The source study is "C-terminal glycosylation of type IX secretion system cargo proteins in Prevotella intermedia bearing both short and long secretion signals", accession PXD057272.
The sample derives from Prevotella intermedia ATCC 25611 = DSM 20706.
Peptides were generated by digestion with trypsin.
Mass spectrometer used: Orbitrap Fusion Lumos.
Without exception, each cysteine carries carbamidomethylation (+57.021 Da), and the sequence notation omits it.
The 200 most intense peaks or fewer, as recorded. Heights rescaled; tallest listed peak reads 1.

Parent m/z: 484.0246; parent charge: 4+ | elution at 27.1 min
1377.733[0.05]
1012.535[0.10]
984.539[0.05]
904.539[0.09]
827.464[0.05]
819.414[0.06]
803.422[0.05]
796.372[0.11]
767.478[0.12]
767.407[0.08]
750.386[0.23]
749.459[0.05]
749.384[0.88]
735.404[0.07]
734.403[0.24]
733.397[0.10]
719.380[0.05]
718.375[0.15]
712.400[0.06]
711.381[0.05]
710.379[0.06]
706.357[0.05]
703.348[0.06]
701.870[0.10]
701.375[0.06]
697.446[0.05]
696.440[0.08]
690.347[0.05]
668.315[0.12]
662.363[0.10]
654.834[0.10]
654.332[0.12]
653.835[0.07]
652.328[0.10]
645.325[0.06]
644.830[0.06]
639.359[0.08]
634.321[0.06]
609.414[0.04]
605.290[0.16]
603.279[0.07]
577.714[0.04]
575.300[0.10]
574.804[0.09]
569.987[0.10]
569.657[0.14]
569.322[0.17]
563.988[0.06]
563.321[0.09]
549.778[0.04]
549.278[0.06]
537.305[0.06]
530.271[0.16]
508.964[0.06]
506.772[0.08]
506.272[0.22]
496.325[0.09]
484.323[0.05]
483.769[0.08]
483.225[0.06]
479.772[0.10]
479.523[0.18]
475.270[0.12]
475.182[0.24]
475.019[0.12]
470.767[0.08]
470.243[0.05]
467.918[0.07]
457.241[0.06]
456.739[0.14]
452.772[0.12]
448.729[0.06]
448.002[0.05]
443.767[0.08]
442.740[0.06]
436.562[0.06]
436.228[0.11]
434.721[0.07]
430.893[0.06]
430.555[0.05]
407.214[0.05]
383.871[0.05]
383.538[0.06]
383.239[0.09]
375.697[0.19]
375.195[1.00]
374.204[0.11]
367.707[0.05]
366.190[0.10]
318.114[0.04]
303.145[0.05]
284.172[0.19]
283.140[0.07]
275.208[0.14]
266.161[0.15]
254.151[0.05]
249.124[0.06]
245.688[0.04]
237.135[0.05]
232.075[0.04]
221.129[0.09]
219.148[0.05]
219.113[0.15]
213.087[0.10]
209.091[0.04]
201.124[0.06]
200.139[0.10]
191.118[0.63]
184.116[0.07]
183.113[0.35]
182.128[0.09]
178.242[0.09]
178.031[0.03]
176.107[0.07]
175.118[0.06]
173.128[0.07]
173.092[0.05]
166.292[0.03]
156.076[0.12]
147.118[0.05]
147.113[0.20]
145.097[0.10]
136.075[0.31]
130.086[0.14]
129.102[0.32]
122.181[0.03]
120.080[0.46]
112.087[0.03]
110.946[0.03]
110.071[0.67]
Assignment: QVYRPGQTVHASLLVHK (99%)
Formula: C87H141N27O23 | Mass error: -0.0 ppm | Explained intensity: 33% | Cleavages seen: 10 of 16 | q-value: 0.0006 | Residues whose order the peaks leave open: Q1-V2, Y3-G6, Q7-V9
Matched peaks:
m/z 147.113: y1 +K
m/z 284.172: y2 +H
m/z 383.239: y3 +V
m/z 496.325: y4 +L
m/z 609.414: y5 +L
m/z 696.440: y6 +S
m/z 767.478: y7 +A
m/z 904.539: y8 +H
m/z 452.772: y8++
m/z 569.322: y15+++
m/z 701.375: b6
m/z 129.102: y1-H2O
m/z 130.086: y1-NH3
m/z 266.161: y2-H2O
m/z 443.767: y8-H2O++
m/z 530.271: b4-NH3
m/z 456.739: b8-H2O++
m/z 506.272: b9-H2O++
m/z 574.804: b10-H2O++
m/z 575.300: b10-NH3++
m/z 653.835: b12-H2O++
m/z 654.332: b12-NH3++
m/z 710.379: b13-H2O++
m/z 767.407: b14-NH3++
m/z 200.139: a2
m/z 479.523: precursor-H2O++++
m/z 479.772: precursor-NH3++++
m/z 283.140: internal-PGQ
m/z 110.071: imm(H)
m/z 112.087: imm(R-NH3)
m/z 136.075: imm(Y)
m/z 457.241: b8-H2O++ 13C
m/z 506.772: b9-H2O++ 13C
m/z 569.657: y15+++ 13C
m/z 569.987: y15+++ 13C2
m/z 654.834: b12-NH3++ 13C
m/z 697.446: y6 13C